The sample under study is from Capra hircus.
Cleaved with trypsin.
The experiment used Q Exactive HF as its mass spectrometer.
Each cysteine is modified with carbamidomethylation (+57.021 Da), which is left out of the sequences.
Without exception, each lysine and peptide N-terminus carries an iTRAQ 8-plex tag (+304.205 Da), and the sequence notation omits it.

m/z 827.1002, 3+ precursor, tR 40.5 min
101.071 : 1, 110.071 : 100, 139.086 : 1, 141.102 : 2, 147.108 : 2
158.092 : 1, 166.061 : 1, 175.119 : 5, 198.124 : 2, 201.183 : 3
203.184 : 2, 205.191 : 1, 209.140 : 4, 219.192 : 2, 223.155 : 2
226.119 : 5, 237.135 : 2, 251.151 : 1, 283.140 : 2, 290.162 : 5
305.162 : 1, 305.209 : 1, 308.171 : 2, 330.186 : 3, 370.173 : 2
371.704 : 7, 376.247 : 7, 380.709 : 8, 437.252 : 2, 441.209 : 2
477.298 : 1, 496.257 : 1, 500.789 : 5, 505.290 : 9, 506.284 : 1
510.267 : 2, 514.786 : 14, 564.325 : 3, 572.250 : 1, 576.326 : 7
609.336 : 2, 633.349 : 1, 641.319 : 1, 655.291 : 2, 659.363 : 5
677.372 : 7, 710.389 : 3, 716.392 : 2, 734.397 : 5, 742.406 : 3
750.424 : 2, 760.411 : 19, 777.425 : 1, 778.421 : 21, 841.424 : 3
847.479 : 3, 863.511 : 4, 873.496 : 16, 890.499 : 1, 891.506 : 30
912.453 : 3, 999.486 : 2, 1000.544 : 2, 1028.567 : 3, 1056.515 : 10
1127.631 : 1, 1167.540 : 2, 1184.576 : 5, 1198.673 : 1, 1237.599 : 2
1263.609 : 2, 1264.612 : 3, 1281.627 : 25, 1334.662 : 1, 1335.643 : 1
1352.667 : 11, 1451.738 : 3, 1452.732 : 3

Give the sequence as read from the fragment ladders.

The precursor has m/z 827.1002 and charge 3+, which gives a neutral mass of 2478.279 Da.

Series: y; read from: C-terminus; start: water plus a proton (19.018):
y1 175.119: +156.101 = R
y? 510.267: +335.148 = a gap (residues unknown)
y? 609.336: +99.069 = V
y? 710.389: +101.053 = T
y? 841.424: +131.035 = M
y? 912.453: +71.029 = A
y? 999.486: +87.033 = S
y? 1056.515: +57.029 = G
y? 1184.576: +128.061 = Q
y? 1281.627: +97.051 = P
y? 1352.667: +71.040 = A
y? 1451.738: +99.071 = V
Interval from the last y ion to the full peptide (MH+): 1027.55 = a gap (residues unknown)

From the N-terminus, the b series, with one proton (1.007) as its origin:
b1 376.247: +375.240 = A with the terminal +304.21
b2 505.290: +129.043 = E
b3 576.326: +71.036 = A
b4 677.372: +101.046 = T
b5 778.421: +101.049 = T
b6 891.506: +113.085 = L/I
b7 1028.567: +137.061 = H
b8 1127.631: +99.064 = V
b9 1198.673: +71.042 = A

That gives AEATTLHVAPQGSAMTV<335.148>R; these steps do not settle the rest. Read L as L or I.

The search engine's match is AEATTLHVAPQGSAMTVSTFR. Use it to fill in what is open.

335.148 = STF (calculated 335.148)
The peptide's calculated mass is 2478.284 Da.

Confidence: 99%
Marked peaks:
- 175.12: y1
- 510.27: y4
- 609.34: y5
- 710.39: y6
- 841.42: y7
- 912.45: y8
- 999.49: y9
- 1056.52: y10
- 1184.58: y11
- 1281.63: y12
- 641.32: y12++
- 1352.67: y13
- 1451.74: y14
- 376.25: b1
- 505.29: b2
- 576.33: b3
- 677.37: b4
- 778.42: b5
- 891.51: b6
- 1028.57: b7
- 514.79: b7++
- 1127.63: b8
- 564.33: b8++
- 1198.67: b9
- 158.09: y1-NH3
- 305.16: y2-NH3
- 1167.54: y11-NH3
- 1263.61: y12-H2O
- 1264.61: y12-NH3
- 1334.66: y13-H2O
- 1335.64: y13-NH3
- 659.36: b4-H2O
- 760.41: b5-H2O
- 873.50: b6-H2O
- 477.30: a2
- 750.42: a5
- 863.51: a6
- 198.12: int PQ-CO
- 209.14: int HV-CO
- 223.16: int LH-CO
- 226.12: int PQ
- 237.14: int HV
- 251.15: int LH
- 283.14: int PQG
- 308.17: int HVA
- 370.17: int PQGS
- 441.21: int PQGSA
- 572.25: int PQGSAM
- 101.07: immonium Q
- 110.07: immonium H
- 1452.73: y14 13C